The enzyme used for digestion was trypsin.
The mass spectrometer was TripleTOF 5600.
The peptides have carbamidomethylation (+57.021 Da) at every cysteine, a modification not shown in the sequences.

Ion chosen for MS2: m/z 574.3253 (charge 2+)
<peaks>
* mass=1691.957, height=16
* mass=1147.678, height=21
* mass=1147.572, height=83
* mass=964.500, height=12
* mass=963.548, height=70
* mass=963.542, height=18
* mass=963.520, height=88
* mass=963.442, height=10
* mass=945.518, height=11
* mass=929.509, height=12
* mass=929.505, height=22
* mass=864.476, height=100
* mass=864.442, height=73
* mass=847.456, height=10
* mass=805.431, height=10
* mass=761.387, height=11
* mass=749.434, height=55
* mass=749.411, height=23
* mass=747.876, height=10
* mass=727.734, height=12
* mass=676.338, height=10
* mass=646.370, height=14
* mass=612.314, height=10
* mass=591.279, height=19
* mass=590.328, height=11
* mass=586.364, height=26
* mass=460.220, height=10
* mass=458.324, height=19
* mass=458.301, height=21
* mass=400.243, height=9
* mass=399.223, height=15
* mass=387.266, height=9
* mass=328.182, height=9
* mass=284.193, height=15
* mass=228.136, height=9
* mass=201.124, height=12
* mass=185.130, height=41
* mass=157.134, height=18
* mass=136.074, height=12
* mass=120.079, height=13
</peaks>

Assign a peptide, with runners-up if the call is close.
  ALVDYQALVR | 99%

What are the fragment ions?
* 136.074 = imm. Y
* 157.134 = a2
* 185.130 = b2
* 284.193 = b3
* 328.182 = internal-LVD
* 387.266 = y3
* 399.223 = b4
* 458.301 = y4
* 586.364 = y5
* 749.434 = y6
* 761.387 = b7
* 864.442 = y7
* 945.518 = y8-H2O
* 963.520 = y8

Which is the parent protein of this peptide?
S-adenosylmethionine synthase (A0A0K0EMB3), residues 64 to 73.

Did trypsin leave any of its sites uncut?
No.

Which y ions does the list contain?
y3, y4, y5, y6, y7 and y8.

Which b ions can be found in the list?
b2, b3, b4 and b7.